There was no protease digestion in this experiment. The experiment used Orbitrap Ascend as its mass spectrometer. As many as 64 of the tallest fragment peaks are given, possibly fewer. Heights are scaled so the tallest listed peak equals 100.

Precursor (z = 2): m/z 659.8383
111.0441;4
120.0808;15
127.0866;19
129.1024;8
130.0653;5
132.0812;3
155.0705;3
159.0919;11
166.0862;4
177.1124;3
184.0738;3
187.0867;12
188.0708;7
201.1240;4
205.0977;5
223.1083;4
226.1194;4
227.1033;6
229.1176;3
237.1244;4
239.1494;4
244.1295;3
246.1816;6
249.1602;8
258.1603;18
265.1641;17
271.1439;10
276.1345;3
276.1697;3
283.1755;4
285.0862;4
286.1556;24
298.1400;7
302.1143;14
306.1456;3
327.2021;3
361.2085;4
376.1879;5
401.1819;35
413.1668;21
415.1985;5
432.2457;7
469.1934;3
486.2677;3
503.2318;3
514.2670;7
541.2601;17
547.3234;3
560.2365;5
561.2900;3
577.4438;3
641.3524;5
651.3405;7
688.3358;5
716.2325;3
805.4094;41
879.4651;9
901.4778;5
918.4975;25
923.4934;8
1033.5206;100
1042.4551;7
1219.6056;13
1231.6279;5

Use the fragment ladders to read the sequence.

The 2+ precursor ion, m/z 659.8383, has neutral mass 1317.662 Da.

Here is the y series, read from the C-terminus and starting from water plus a proton (19.018):
y2 246.1816: +227.1638 = a gap, perhaps K + V
y3 361.2085: +115.0269 = D
y4 432.2457: +71.0372 = A
y5 561.2900: +129.0443 = E
y7 805.4094: +244.1194 = a gap, perhaps F + P, or L/I + M
y8 918.4975: +113.0881 = L/I
y9 1033.5206: +115.0231 = D
y10 1219.6056: +186.0850 = W
Taking the last y ion from MH+ leaves 99.06 = V

We read the b series from the N-terminus, starting from a proton (1.007):
b2 286.1556: +285.1483 = a gap, perhaps E + R, or V + W
b3 401.1819: +115.0263 = D
b4 514.2670: +113.0851 = L/I

Together the steps give VWDL[gap 244.1194]EAD[gap 227.1638], with each open stretch written as its mass. L stands for leucine or isoleucine, which have the same mass.

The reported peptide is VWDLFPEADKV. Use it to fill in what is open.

- FP: calculated 244.121, observed 244.1194
- KV: calculated 227.163, observed 227.1638
The peptide's calculated mass is 1317.661 Da.

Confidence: 0.99
Annotation: 120.08 F immonium; 159.09 W immonium; 201.12 int DL-CO; 227.10 int PE; 229.12 int DL; 244.13 int DK; 246.18 y2; 258.16 a2; 286.16 b2; 298.14 int PEA; 302.11 int WD; 361.21 y3; 376.19 int DLF; 401.18 b3; 413.17 int PEAD; 415.20 int WDL; 432.25 y4; 514.27 b4; 541.26 int PEADK; 561.29 y5; 805.41 y7; 918.50 y8; 1033.52 y9; 1219.61 y10